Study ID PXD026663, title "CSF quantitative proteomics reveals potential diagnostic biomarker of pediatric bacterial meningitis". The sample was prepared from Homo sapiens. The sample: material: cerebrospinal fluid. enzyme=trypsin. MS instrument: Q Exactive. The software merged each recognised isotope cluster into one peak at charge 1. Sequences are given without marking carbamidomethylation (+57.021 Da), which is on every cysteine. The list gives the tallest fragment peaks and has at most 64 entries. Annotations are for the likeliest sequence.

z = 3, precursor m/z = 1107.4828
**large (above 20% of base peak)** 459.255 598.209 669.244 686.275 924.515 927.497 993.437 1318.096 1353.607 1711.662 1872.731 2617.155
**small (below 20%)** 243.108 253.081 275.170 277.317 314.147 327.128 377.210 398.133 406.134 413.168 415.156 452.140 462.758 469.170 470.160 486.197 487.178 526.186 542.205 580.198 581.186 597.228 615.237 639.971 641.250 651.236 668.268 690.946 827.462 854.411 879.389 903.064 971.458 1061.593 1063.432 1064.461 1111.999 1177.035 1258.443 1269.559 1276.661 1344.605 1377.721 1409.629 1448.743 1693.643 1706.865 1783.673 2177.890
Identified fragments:
275.170	y2
459.255	y4
827.462	y8
924.515	y9
462.758	y9++
1276.661	y12
1377.721	y13
1448.743	y14
1111.999	y20++
1269.559	y23++
1318.096	y24++
1353.607	y25++
487.178	b5
615.237	b6
686.275	b7
2617.155	y24-H2O
1344.605	y25-H2O++
469.170	b5-H2O
470.160	b5-NH3
597.228	b6-H2O
598.209	b6-NH3
668.268	b7-H2O
669.244	b7-NH3
413.168	int. PGEE
415.156	int. GNN[+0.9840]Q
Suggested sequence: AEGNN[+0.9840]QAPGEEEEEEEEATNTHPPASLPSQK [0.45]; alternatively AEGN[+0.9840]NQAPGEEEEEEEEATNTHPPASLPSQK [0.35]
Same sequence; the site is what is uncertain.